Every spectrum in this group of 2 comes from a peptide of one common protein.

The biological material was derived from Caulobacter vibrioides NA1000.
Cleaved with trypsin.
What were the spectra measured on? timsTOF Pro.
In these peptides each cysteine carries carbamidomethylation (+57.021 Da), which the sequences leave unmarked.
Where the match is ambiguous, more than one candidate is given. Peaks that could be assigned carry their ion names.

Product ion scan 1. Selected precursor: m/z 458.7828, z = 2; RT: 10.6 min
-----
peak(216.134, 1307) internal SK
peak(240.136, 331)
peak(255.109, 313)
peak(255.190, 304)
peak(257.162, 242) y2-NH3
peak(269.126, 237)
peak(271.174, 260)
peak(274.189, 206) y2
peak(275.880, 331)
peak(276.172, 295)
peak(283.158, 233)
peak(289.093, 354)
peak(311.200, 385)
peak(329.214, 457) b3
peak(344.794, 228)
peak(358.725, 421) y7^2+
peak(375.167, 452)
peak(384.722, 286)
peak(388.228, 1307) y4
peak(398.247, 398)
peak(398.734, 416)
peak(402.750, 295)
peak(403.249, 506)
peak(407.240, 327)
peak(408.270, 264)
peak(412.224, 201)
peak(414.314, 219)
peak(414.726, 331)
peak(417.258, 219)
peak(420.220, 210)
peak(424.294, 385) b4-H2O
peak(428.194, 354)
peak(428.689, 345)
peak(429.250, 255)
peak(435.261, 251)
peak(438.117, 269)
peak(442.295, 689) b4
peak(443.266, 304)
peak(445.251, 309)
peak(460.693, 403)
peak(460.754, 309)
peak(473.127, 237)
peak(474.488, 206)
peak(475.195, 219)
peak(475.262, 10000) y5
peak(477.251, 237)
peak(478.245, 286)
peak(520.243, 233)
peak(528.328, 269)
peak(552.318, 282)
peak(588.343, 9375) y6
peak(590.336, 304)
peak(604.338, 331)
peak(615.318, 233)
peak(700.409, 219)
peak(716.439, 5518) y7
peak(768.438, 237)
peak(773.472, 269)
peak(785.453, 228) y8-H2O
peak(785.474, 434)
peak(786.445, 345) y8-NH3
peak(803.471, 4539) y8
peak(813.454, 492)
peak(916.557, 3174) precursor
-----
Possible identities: {"ISKISGGVR": "99%"}

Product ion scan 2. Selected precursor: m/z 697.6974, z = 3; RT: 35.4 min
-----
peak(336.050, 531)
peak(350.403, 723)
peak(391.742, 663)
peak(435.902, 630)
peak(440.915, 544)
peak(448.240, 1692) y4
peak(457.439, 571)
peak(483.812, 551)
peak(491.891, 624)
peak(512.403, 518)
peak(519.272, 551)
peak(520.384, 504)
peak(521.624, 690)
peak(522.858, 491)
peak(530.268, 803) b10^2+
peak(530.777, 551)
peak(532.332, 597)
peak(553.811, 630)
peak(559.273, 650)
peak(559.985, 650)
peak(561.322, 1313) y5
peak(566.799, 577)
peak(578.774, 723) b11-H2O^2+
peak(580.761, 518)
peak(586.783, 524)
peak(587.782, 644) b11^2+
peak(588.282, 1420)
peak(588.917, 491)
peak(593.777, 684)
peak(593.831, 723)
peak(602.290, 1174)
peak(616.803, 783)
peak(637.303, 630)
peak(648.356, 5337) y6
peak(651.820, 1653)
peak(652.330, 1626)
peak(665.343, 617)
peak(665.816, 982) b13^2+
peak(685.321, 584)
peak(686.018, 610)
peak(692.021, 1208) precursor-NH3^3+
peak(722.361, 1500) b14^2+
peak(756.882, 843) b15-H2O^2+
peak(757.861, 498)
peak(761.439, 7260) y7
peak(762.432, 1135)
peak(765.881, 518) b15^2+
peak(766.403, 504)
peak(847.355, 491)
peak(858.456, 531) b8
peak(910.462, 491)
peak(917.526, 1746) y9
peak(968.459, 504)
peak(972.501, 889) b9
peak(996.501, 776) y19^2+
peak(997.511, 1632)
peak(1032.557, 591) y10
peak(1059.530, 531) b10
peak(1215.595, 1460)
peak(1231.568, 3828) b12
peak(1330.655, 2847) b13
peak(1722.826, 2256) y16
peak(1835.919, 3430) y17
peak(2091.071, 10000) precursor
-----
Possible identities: {"VGVISRDMNSDGVISLAETK": "99%"}

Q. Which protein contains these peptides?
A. TonB-dependent receptor (CCNA_03248, A0A0H3CB68).

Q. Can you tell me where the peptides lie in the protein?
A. ISKISGGVR (347-355), VGVISRDMNSDGVISLAETK (547-566).

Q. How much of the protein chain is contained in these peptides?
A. The coverage comes to 29 of 837 residues, or 3%.